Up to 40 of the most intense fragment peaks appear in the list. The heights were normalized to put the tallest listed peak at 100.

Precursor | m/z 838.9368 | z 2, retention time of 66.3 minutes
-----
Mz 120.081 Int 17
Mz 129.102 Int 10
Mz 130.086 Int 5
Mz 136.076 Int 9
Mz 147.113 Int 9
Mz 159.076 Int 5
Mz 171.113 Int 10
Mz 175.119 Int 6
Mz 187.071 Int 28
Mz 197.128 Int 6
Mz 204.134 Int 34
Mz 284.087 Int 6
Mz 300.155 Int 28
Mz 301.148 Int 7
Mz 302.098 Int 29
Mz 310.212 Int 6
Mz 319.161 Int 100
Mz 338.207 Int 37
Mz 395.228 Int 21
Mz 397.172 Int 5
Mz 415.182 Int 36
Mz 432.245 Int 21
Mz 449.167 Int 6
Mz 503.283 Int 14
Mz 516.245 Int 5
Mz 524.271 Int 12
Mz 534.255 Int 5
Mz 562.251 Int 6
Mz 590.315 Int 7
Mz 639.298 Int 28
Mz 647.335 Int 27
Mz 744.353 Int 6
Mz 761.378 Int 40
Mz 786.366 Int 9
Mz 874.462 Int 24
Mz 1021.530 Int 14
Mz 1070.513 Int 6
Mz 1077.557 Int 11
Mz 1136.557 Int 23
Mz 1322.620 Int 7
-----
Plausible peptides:
1) QILGEDFLNGSAIN[Deamidated]GK, high, 90%
Error: +10.3 ppm; Matched intensity: 91%; Backbone bonds with an ion: 12 of 15; Order not fixed by the main ion series: Q1-L3, G4-E5
Explained peaks: 120.081: F immonium | 129.102: y1-H2O | 130.086: y1-NH3 | 147.113: y1 | 159.076: internal SA | 171.113: internal LG | 187.071: internal GE | 204.134: y2 | 284.087: internal GED-H2O | 300.155: internal LGE | 301.148: y3-H2O | 302.098: internal GED | 319.161: y3 | 338.207: b3-NH3 | 395.228: b4-NH3 | 415.182: internal LGED | 432.245: y4 | 449.167: internal GEDF | 503.283: y5 | 524.271: b5-NH3 | 590.315: y6 | 639.298: b6-NH3 | 647.335: y7 | 744.353: y8-NH3 | 761.378: y8 | 786.366: b7-NH3 | 874.462: y9 | 1021.530: y10 | 1070.513: b10-NH3 | 1136.557: y11 | 1322.620: y13

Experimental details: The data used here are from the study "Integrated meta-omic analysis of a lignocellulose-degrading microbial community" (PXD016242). Conditions of this sample: organism: SEM1b microbial consortium (Ruminiclostridium thermocellum, Coprothermobacter proteolyticus, Methanothermobacter thermautotrophicus and others); material: cells from culture; medium: spruce cellulose medium; time: 23 h. The protein sample was treated with trypsin for digestion. The measurements used Q Exactive as the mass spectrometer and HCD for fragmentation.